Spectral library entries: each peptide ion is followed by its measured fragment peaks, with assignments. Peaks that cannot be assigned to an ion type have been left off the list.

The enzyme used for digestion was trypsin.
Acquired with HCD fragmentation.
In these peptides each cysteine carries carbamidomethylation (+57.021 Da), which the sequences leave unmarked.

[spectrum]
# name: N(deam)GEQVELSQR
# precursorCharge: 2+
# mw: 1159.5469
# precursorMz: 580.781
"m/z (Th)","Relative","assignment"
"145.060","55","a_2"
"159.077","56","internal GE-CO"
"169.060","52","internal GE-H2O"
"173.056","174","b_2"
"173.128","37","internal LS-CO"
"175.119","248","y_1"
"187.071","101","internal GE"
"201.123","132","internal LS"
"240.097","105","internal EQ-H2O"
"258.108","109","internal EQ"
"274.103","53","a_3"
"284.087","142","b_3-H2O"
"286.149","59","y_2-NH3"
"302.097","245","b_3"
"303.178","50","y_2"
"315.129","38","internal GEQ"
"373.180","40","y_3-NH3"
"390.209","397","y_3"
"412.145","36","b_4-H2O"
"413.128","55","b_4-NH3"
"421.229","132","y_7-H2O^2"
"430.156","173","b_4"
"503.293","374","y_4"
"529.229","41","b_5"
"614.321","62","y_5-H2O"
"632.337","999","y_5"
"731.405","709","y_6"
"859.462","335","y_7"
Posterior probability: 0.99

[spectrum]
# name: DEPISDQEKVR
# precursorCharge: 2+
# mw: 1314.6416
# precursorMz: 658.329
"m/z (Th)","Relative","assignment"
"175.119","112","y_1"
"183.149","234","internal PI-CO"
"201.123","19","internal IS"
"211.144","95","internal PI"
"217.082","151","a_2"
"245.077","122","b_2"
"274.187","24","y_2"
"298.175","27","internal PIS"
"342.130","86","b_3"
"402.283","41","y_3"
"431.225","75","y_7^2"
"487.769","40","y_8^2"
"527.287","46","y_9-H2O^2"
"527.787","49","y_9-H2O^2 iso1"
"531.325","24","y_4"
"536.293","999","y_9^2"
"591.810","80","y_10-H2O^2"
"600.810","25","y_10^2"
"642.358","17","y_5-NH3"
"774.411","90","y_6"
"843.427","19","y_7-H2O"
"844.417","22","y_7-NH3"
"861.443","562","y_7"
"914.369","17","b_8"
"974.525","126","y_8"
"1071.579","278","y_9"
Posterior probability: 0.99

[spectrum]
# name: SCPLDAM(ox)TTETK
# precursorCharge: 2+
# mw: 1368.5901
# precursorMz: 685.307
"m/z (Th)","Relative","assignment"
"129.102","132","y_1-H2O"
"147.112","113","y_1"
"220.075","248","a_2"
"248.070","641","b_2"
"248.160","150","y_2"
"326.170","186","internal PLD"
"529.770","125","y_10-CH4SO^2"
"561.770","980","y_10^2"
"579.295","90","y_5"
"733.370","129","y_7-CH4SO"
"797.371","237","y_7"
"848.401","223","y_8-CH4SO"
"912.396","566","y_8"
"961.483","74","y_9-CH4SO"
"1025.481","210","y_9"
"1058.538","681","y_10-CH4SO"
"1104.514","111","y_10-H2O"
"1122.535","999","y_10"
Posterior probability: 0.99

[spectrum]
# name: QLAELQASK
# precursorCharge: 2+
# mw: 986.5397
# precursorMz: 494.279
"m/z (Th)","Relative","assignment"
"129.102","650","y_1-H2O"
"130.086","259","y_1-NH3"
"147.113","380","y_1"
"214.154","339","a_2"
"224.139","175","b_2-H2O"
"225.123","68","b_2-NH3"
"234.145","191","y_2"
"242.150","191","b_2"
"296.160","75","b_3-NH3"
"305.181","248","y_3"
"313.186","80","b_3"
"416.215","72","y_4-NH3"
"425.206","87","b_4-NH3"
"433.243","188","y_4"
"485.272","999","prec-H2O^2"
"546.322","528","y_5"
"657.348","90","y_6-H2O"
"665.365","142","b_6-H2O"
"675.367","291","y_6"
"736.389","166","b_7-H2O"
"746.402","702","y_7"
Posterior probability: 0.99